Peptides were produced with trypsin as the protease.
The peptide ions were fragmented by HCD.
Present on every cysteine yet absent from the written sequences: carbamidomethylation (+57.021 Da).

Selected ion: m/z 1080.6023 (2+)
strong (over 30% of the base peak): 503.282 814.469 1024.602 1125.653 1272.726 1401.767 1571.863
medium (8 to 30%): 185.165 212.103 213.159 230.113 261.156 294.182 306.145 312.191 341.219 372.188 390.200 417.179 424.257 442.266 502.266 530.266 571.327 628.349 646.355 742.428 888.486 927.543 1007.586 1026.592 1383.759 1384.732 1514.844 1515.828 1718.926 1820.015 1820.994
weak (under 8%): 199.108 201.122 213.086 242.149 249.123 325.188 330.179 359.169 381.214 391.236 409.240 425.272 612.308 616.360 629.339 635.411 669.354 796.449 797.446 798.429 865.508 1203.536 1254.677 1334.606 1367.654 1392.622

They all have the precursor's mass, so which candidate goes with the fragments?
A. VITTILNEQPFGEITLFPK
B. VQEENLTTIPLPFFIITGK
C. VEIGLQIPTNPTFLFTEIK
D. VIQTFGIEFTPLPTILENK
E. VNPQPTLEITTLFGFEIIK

Chosen: D (VIQTFGIEFTPLPTILENK). Ion types: b and y; matched: 2 for A, 0 for B, 0 for C, 19 for D and 0 for E.

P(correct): 99%
Fragment assignments:
mz,ion
185.165,a2+
199.108,TP internal
212.103,QT-H2O internal
213.159,b2+
230.113,QT internal
242.149,IQ internal
249.123,TF internal
261.156,y2+
294.182,TPL-H2O internal
306.145,TFG internal
312.191,TPL internal
341.219,b3+
372.188,y3-H2O+
390.200,y3+
424.257,b4-H2O+
442.266,b4+
503.282,y4+
571.327,b5-H2O+
616.360,y5+
628.349,b6-H2O+
629.339,b6-NH3+
635.411,PLPTIL internal
646.355,b6+
796.449,y7-H2O+
797.446,y7-NH3+
814.469,y7+
888.486,b8+
927.543,y8+
1007.586,y9-NH3+
1024.602,y9+
1125.653,y10+
1272.726,y11+
1383.759,y12-H2O+
1384.732,y12-NH3+
1401.767,y12+
1514.844,y13+
1571.863,y14+
1718.926,y15+
1820.015,y16+